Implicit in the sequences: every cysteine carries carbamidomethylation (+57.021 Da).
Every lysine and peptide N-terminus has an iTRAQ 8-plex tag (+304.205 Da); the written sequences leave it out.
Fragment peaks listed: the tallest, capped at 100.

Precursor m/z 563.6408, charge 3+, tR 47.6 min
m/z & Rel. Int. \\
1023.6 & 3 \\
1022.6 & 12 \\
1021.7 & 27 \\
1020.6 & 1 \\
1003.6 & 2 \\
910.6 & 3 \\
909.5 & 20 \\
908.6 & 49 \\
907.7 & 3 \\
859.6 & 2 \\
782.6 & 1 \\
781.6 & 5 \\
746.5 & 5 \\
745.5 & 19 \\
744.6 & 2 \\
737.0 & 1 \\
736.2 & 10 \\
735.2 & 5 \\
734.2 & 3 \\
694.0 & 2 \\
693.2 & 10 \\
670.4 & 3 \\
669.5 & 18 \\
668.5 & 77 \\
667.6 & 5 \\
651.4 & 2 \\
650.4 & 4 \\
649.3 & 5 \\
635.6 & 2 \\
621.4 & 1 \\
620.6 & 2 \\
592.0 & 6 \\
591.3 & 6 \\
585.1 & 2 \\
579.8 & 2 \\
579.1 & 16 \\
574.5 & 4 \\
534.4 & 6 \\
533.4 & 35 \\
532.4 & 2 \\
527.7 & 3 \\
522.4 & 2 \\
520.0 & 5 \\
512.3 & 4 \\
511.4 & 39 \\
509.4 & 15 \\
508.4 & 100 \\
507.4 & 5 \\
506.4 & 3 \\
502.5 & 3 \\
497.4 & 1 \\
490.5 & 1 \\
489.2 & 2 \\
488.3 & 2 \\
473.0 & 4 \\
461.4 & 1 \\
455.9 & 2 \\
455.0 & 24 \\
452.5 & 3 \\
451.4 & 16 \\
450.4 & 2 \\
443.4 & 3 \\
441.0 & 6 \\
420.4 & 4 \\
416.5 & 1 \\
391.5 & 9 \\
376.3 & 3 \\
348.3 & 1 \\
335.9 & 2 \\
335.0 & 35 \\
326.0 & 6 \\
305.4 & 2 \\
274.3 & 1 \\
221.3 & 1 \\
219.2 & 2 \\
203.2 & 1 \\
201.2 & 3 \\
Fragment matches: 451.4: y1 +K, 508.4: y2 +G, 668.5: y3 +C, 335.0: y3 2+, 781.6: y4 +L, 391.5: y4 2+, 473.0: y5 2+ +Y, 579.1: y7 2+ +PD, 635.6: y8 2+ +I, 420.4: b1 +D, 533.4: b2 +I, 745.5: b4 +PD, 908.6: b5 +Y, 455.0: b5 2+, 1021.7: b6 +L, 511.4: b6 2+, 502.5: b6-H2O 2+, 452.5: y1 iso1, 509.4: y2 iso1, 534.4: b2 iso1, 669.5: y3 iso1, 746.5: b4 iso1, 782.6: y4 iso1, 909.5: b5 iso1, 1022.6: b6 iso1
First choice: DIPDYLCGK (firm)
Modifications: only the fixed ones; Elemental formula: C61[13C]14H121N17[15N]2O22S; Error: -3.5 ppm; Explained intensity: 78%; Cleavages seen: 7 of 8; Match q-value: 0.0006

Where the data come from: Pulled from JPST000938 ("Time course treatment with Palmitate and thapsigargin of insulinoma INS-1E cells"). Taxonomy: Rattus rattus. Sample conditions: material: INS-1E insulinoma cells; strain: INS-1E. The digestion used trypsin. Fragmentation: CID; instrument: LTQ Orbitrap Velos. Fragment tolerance: 0.5 m/z.